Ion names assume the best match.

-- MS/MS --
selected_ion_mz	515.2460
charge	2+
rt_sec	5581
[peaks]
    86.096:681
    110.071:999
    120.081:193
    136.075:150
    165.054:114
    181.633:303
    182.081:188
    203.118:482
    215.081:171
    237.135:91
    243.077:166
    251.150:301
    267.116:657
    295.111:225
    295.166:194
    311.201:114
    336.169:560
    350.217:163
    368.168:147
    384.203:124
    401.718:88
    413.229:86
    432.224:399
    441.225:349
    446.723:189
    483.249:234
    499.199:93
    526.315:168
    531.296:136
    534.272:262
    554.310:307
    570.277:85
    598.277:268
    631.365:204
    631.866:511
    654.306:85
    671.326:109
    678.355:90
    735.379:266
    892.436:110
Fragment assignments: 182.081 is y1+ +Y; 295.166 is y2+ +L; 432.224 is y3+ +H; 531.296 is y4+ +V; 678.355 is y5+ +F; 735.379 is y6+ +G; 295.111 is b2+ +M(ox)F; 499.199 is b4+ +GF; 598.277 is b5+ +V; 368.168 is b6++ +H; 534.272 is b5-CH4SO+; 671.326 is b6-CH4SO+; 267.116 is a2+; 570.277 is a5+; 483.249 is precursor-CH4SO++; 237.135 is internal VH; 251.150 is internal HL; 350.217 is internal VHL; 384.203 is internal FVH; 441.225 is internal GFVH; 86.096 is imm L/I; 110.071 is imm H; 120.081 is imm F; 136.075 is imm Y
ID: M(ox)FGFVHLY
Confidence: 99%
Modifications: oxidation on M1; Theoretical neutral mass: 1028.4790 Da; Precursor error: -1.5 ppm; Matched intensity: 64%; Cleavage: one end was not made by the enzyme; Stretches of unproven order: M1-F2

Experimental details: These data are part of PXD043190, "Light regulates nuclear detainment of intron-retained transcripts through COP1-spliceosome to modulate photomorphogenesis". The origin of the sample is Arabidopsis thaliana. The sample: genotype: DCS1 overexpression (YFP tag); treatment: immunoprecipitation bait DCS1 (YFP tag). Cleaved with trypsin. The spectra come from Orbitrap Fusion, and fragmentation was by HCD.